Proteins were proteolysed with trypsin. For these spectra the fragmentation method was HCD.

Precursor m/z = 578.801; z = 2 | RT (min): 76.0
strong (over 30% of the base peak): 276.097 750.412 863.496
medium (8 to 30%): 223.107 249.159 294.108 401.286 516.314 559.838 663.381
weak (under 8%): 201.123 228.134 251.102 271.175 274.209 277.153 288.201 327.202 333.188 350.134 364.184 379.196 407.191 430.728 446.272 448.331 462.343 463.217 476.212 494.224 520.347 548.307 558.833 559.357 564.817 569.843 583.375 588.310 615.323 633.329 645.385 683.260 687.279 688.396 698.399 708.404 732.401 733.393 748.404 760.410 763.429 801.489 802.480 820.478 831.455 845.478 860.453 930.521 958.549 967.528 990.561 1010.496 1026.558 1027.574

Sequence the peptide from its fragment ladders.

The 2+ precursor at m/z 578.801 corresponds to a neutral mass of 1155.587 Da.

y series, C-terminal end first, starting from the mass of water plus a proton (19.018):
y2 288.201: +269.183 = a gap, perhaps L/I + R
y3 401.286: +113.085 = L/I
y4 516.314: +115.028 = D
y5 663.381: +147.067 = F
y6 750.412: +87.031 = S
y7 863.496: +113.084 = L/I
y8 1026.558: +163.062 = Y
Subtracting the last y ion from MH+: 130.04 = S with the terminal +43.01

From the N-terminus, the b series, with one proton (1.007) as its origin:
b? 294.108: +293.101 = residues not identified by this step
b? 407.191: +113.083 = L/I
b? 494.224: +87.033 = S

Reading, N- to C-terminus: [Carbamyl]-SYLSFDL<269.183> (unresolved stretches are given as masses). I and L are not distinguished.

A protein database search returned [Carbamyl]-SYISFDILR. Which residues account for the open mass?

269.183: LR, 269.185 by calculation
Its calculated mass is 1155.592 Da, and the precursor gives 1155.587.

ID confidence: near certain, 99%
Assigned peaks: 288.201: y2+ | 401.286: y3+ | 516.314: y4+ | 663.381: y5+ | 750.412: y6+ | 863.496: y7+ | 1026.558: y8+ | 294.108: b2+ | 407.191: b3+ | 494.224: b4+ | 271.175: y2-NH3+ | 732.401: y6-H2O+ | 733.393: y6-NH3+ | 845.478: y7-H2O+ | 276.097: b2-H2O+ | 476.212: b4-H2O+ | 379.196: a3+ | 201.123: internal IS | 249.159: internal YI-CO | 277.153: internal YI | 350.134: internal SFD | 364.184: internal YIS | 463.217: internal ISFD